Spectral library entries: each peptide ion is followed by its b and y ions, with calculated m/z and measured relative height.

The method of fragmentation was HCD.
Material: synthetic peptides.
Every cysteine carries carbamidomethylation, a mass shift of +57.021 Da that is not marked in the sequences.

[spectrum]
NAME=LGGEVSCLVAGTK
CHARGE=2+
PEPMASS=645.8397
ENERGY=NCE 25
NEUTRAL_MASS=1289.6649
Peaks
835.434 | 100 "y8"
934.503 | 46 "y9"
357.177 | 33 "b4"
376.219 | 25 "y4"
748.402 | 22 "y7"
456.245 | 21 "b5"
1177.588 | 21 "y12"
305.182 | 15 "y3"
171.113 | 13 "b2"
1120.567 | 13 "y11"
228.134 | 9 "b3"
475.287 | 9 "y5"
588.372 | 8 "y6"
560.787 | 7 "y11 2+"
589.298 | 6 "y12 2+"
915.460 | 5 "b9"
1063.545 | 5 "y10"
147.113 | 4 "y1"
467.755 | 4 "y9 2+"
543.277 | 4 "b6"
816.392 | 4 "b8"
248.160 | 3 "y2"
986.498 | 3 "b10"
703.308 | 2 "b7"
1144.567 | 1 "b12"

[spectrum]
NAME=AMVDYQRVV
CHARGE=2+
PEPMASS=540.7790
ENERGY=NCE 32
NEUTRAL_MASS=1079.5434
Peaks
779.405 | 100 "y6"
878.473 | 82 "y7"
664.378 | 56 "y5"
203.085 | 48 "b2"
501.314 | 18 "y4"
373.256 | 9 "y3"
864.403 | 4 "b7"
302.153 | 3 "b3"
417.180 | 3 "b4"
118.086 | 2 "y1"
217.155 | 2 "y2"
332.692 | 2 "y5 2+"
439.740 | 2 "y7 2+"
963.472 | 2 "b8"
1009.514 | 2 "y8"
432.705 | 1 "b7 2+"

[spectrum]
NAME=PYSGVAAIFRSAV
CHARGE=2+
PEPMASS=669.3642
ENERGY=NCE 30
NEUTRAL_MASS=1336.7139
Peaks
1077.605 | 100 "y11"
834.483 | 91 "y8"
261.123 | 67 "b2"
763.446 | 45 "y7"
348.155 | 34 "b3"
990.573 | 29 "y10"
405.177 | 27 "b4"
579.325 | 25 "y5"
692.409 | 25 "y6"
504.245 | 24 "b5"
1240.668 | 23 "y12"
575.282 | 14 "b6"
933.552 | 12 "y9"
646.320 | 9 "b7"
432.257 | 8 "y4"
610.825 | 7 "b12 2+"
531.790 | 4 "b10 2+"
759.404 | 3 "b8"
118.086 | 1 "y1"

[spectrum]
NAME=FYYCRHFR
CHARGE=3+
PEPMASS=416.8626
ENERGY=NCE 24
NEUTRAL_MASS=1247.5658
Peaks
469.724 | 100 "y6 2+"
551.256 | 84 "y7 2+"
388.193 | 6 "y5 2+"
175.119 | 3 "y1"
311.139 | 3 "b2"
459.246 | 2 "y3"
308.177 | 1 "y4 2+"
322.187 | 1 "y2"

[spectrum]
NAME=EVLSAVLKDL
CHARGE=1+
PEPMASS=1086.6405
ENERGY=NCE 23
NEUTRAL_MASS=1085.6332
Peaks
955.546 | 100 "b9"
599.340 | 88 "b6"
712.424 | 65 "b7"
488.308 | 36 "y4"
840.519 | 33 "b8"
587.376 | 21 "y5"
500.271 | 19 "b5"
745.445 | 12 "y7"
858.529 | 10 "y8"
375.224 | 9 "y3"

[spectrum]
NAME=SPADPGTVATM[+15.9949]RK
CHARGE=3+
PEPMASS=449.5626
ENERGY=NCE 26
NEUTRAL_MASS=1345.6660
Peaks
488.766 | 100 "y9 2+"
581.798 | 45 "y11 2+"
546.279 | 19 "y10 2+"
622.334 | 19 "y5"
185.092 | 16 "b2"
371.156 | 13 "b4"
551.297 | 10 "y4"
630.324 | 10 "y12 2+"
256.129 | 9 "b3"
626.278 | 7 "b7"
721.403 | 6 "y6"
311.671 | 5 "y5 2+"
361.205 | 4 "y6 2+"
725.346 | 4 "b8"
976.524 | 3 "y9"
147.113 | 2 "y1"
411.729 | 2 "y7 2+"
440.239 | 2 "y8 2+"
525.230 | 2 "b6"
879.472 | 2 "y8"
276.152 | 1 "y4 2+"
303.214 | 1 "y2"
822.450 | 1 "y7"